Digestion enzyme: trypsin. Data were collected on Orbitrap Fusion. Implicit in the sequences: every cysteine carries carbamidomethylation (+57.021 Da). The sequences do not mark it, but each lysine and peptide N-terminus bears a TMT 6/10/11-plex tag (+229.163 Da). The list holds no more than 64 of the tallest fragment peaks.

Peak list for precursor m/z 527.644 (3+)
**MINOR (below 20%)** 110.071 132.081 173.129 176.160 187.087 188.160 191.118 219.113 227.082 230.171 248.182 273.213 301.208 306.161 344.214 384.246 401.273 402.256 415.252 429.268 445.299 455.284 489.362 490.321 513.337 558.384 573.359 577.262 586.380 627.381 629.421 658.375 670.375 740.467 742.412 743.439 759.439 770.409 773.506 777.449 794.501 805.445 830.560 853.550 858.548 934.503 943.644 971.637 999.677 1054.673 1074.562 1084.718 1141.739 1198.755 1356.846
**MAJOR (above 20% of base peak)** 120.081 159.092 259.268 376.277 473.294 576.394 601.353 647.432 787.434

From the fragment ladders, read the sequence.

The 3+ precursor ion, m/z 527.644, has neutral mass 1579.910 Da.

The y ions, taken from the C-terminus, build up from water plus a proton (19.018):
y1 376.277: +357.259 = K(+229.16)
y2 489.362: +113.085 = L/I
y3 576.394: +87.032 = S
y4 647.432: +71.038 = A
y5 794.501: +147.069 = F
MH+ exceeds the last y ion by 786.42, corresponding to a gap of unknown composition

Take a proton (1.007) as the start and read the b series from the N-terminus:
b1 301.208: +300.201 = A with the terminal +229.16
b2 402.256: +101.048 = T
b3 473.294: +71.038 = A
b4 601.353: +128.059 = Q
b5 787.434: +186.081 = W
b6 934.503: +147.069 = F

The assignment is ATAQWFASIK, and calculation gives its mass as 1579.913 Da. The steps do not tell L from I, so the letters chosen there are not shown by the ladders.

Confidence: 0.99
Peaks accounted for:
  601.353 b4
  376.277 y1
  159.092 immonium W
  647.432 y4
  576.394 y3
  120.081 immonium F
  787.434 b5
  473.294 b3
  230.171 cleaved tag
  489.362 y2
  573.359 a4
  759.439 a5
  402.256 b2
  794.501 y5
  445.299 a3
  301.208 b1
  629.421 y4-H2O
  934.503 b6
  770.409 b5-NH3
  191.118 FA-CO internal
  1074.562 b8-H2O
  273.213 a1
  455.284 b3-H2O
  558.384 y3-H2O
  384.246 b2-H2O
  219.113 FA internal